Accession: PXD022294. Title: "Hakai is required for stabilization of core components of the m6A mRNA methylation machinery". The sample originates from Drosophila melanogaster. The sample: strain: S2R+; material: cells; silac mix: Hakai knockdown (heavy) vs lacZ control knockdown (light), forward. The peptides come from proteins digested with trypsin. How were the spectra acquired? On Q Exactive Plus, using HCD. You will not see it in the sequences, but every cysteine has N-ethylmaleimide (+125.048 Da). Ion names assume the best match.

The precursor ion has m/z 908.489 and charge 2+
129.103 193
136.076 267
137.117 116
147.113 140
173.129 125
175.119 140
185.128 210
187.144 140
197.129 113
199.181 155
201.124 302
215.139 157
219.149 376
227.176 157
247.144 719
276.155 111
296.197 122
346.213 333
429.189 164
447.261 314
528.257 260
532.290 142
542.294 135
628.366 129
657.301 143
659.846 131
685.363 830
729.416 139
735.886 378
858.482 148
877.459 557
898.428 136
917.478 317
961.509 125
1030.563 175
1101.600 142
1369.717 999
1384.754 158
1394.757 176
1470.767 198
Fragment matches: y1 (147.11) | y2 (276.16) | y6 (628.37) | y7 (729.42) | y9 (917.48) | y10 (1030.56) | y11 (1101.60) | y14 (1369.72) | y14^2 (685.36) | y15 (1470.77) | y15^2 (735.89) | b2 (247.14) | b3 (346.21) | b4 (447.26) | y1-H2O (129.10) | y11-H2O^2 (542.29) | a2 (219.15) | internal-VT-CO (173.13) | internal-AL (185.13) | internal-PV (197.13) | internal-VT (201.12) | internal-PVV (296.20)
Call: FVVTPGNALGMTGPVVEK
Confidence: secure
Modifications: none | Share of listed intensity explained: 67% | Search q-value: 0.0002 | Measured neutral mass: 1814.963 Da | Order taken from the database: F1-V2, P5-N7, G10-M11, G13-V16